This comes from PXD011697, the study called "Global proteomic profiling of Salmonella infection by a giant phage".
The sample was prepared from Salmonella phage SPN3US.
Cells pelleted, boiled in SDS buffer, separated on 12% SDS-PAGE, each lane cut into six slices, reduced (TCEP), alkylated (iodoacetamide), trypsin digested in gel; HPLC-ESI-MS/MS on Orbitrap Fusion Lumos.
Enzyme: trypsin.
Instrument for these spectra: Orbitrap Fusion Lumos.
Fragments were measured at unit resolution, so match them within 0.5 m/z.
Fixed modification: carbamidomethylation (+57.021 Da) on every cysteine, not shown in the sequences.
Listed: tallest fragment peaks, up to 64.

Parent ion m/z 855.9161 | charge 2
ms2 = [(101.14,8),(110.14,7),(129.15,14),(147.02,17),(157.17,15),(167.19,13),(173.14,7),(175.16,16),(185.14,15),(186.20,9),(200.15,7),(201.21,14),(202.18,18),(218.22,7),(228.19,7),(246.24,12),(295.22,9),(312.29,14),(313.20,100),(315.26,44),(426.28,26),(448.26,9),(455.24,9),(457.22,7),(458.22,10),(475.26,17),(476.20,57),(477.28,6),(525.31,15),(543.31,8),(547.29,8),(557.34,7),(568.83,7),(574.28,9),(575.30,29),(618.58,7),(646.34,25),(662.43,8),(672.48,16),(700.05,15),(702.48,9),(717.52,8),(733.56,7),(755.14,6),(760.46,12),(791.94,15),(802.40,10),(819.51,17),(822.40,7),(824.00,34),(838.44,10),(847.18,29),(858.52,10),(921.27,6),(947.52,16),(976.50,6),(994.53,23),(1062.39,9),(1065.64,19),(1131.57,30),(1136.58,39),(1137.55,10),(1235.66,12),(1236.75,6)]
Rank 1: (ac)-AAQYVAAHPGEVCPAK
Certainty: good
Elemental formula: C75H115N21O23S | Precursor mass error: -1.1 ppm | Explained intensity: 62% | Observed mass: 1709.818 Da
Labelled peaks: b3 at 313.20, b4 at 476.20, y3 at 315.26, y11 at 1136.58, b5 at 575.30, p-H2O++ at 847.18, b6 at 646.34, y9 at 994.53, y10 at 1065.64, y1 at 147.02, y4 at 475.26, y13++ at 700.05, b2 at 185.14, a2 at 157.17, y2-NH3 at 201.21, y1-H2O at 129.15, b2-H2O at 167.19, y12 at 1235.66, y7 at 760.46, b4-H2O or y4-NH3 at 458.22, b3-H2O at 295.22, a4 at 448.26, y5 at 574.28, a5 at 547.29, b7 at 717.52, y11++ at 568.83, y4-H2O at 457.22, y2-H2O at 200.15, y12++ at 618.58, imm H at 110.14, y2 at 218.22, y9-H2O at 976.50, b4 13C at 477.28